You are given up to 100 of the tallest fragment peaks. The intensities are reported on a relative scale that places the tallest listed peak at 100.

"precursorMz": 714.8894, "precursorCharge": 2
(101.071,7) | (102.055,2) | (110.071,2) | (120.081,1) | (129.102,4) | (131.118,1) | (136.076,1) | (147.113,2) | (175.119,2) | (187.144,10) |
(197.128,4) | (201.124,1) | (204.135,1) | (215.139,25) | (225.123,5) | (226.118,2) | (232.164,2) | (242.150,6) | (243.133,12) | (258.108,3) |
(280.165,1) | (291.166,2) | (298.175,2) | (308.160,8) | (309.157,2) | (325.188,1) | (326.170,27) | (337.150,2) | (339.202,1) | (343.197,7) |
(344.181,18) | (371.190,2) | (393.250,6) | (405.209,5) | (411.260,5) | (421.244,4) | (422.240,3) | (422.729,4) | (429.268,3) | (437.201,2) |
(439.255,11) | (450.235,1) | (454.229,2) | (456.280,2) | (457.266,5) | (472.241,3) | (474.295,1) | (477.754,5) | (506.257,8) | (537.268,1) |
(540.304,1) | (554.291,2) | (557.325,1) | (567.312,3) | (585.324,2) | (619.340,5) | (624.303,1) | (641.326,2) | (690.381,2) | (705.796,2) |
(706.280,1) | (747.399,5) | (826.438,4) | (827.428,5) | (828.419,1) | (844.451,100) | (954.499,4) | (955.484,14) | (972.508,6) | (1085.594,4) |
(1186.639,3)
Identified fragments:
147.113 → y1+
204.135 → y2+
291.166 → y3+
405.209 → y4+
506.257 → y5+
619.340 → y6+
690.381 → y7+
747.399 → y8+
844.451 → y9+
422.729 → y9++
972.508 → y10+
1085.594 → y11+
1186.639 → y12+
243.133 → b2+
344.181 → b3+
457.266 → b4+
585.324 → b5+
129.102 → y1-H2O+
826.438 → y9-H2O+
827.428 → y9-NH3+
954.499 → y10-H2O+
955.484 → y10-NH3+
477.754 → y10-H2O++
225.123 → b2-H2O+
326.170 → b3-H2O+
439.255 → b4-H2O+
567.312 → b5-H2O+
102.055 → a1+
215.139 → a2+
429.268 → a4+
557.325 → a5+
226.118 → QP internal
242.150 → LQ internal
325.188 → TLQ-H2O internal
339.202 → LQP internal
343.197 → TLQ internal
456.280 → LTLQ internal
554.291 → PGALTN internal
101.071 → immonium Q
ID: ELTLQPGALTNSGK
Chance of being right: 99%
Share of listed intensity explained: 80% | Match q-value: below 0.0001 | Residues whose order the peaks leave open: E1-L2

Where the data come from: The study covers Homo sapiens and Mus musculus. The protease used was trypsin. The experiment used Q Exactive as its mass spectrometer.